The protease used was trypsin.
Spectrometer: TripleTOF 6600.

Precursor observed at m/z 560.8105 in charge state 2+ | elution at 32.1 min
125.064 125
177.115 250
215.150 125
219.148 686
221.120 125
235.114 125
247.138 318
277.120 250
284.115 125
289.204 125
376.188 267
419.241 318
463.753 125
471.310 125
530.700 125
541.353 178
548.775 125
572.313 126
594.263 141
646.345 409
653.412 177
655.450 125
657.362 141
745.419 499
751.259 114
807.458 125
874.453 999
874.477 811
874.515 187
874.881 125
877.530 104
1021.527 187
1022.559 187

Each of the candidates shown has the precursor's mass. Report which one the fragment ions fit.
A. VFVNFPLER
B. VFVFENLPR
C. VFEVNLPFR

C
Matched b and y ions by option: 3 for A, 3 for B and 7 for C.

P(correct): 99%
Fragment annotation:
a2	219.15
b2	247.14
b3	376.19
y3	419.24
y5	646.35
y6	745.42
y7	874.48
y8	1021.53